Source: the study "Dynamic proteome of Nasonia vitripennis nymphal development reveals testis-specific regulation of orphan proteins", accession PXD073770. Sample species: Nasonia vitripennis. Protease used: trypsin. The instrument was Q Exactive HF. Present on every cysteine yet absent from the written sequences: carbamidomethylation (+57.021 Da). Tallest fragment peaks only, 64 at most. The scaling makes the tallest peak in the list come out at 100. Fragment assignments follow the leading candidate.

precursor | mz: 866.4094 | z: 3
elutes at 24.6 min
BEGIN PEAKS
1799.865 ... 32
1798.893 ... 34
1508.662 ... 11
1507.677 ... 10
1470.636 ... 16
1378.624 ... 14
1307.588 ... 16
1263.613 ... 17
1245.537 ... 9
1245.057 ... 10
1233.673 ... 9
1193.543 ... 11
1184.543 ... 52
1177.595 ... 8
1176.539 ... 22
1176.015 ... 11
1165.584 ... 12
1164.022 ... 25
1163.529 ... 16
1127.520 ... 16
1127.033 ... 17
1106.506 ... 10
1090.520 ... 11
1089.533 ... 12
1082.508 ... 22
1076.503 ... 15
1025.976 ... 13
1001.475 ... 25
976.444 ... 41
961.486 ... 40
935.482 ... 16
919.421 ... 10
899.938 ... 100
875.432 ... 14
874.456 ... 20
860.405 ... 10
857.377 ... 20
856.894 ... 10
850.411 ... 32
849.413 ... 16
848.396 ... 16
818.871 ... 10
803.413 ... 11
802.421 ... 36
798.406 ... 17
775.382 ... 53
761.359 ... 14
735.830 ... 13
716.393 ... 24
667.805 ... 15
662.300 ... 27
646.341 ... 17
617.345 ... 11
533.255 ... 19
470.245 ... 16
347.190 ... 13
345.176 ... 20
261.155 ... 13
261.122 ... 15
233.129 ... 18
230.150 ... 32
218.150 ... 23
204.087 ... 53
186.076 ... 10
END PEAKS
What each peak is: 775.38 is y7; 1184.54 is y22²⁺; 976.44 is y18²⁺; 961.49 is y9; 230.15 is b2; 662.30 is y6; 218.15 is y2; 345.18 is b3; 874.46 is y8; 533.26 is y5; 646.34 is b6; 1263.61 is y12; 1127.03 is y21²⁺; 848.40 is b8; 1076.50 is y20²⁺; 667.81 is b12²⁺; 1378.62 is y13; 761.36 is b7; 347.19 is y3; 1025.98 is y19²⁺; 1089.53 is y10; 1090.52 is b10; 1176.02 is y22-NH3²⁺; 1508.66 is b14; 818.87 is b15²⁺; 860.41 is precursor-H2O³⁺; 1507.68 is y14
Candidate sequences:
- TKDTTVDSNKEDSSQSVIEADEAK: firm, 99%
Formula: C104H173N29O48 | Mass error: +2.9 ppm | Bond coverage: 18 of 23 | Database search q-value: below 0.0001 | Protein match: Clustered mitochondria protein homolog (A0A7M7GCA3) | Residues: 730-753 | Protein's organism: Nasonia vitripennis | Neutral mass: 2596.206 Da | Order not fixed by the main ion series: T1-K2, N9-K10, A20-D21, A23-K24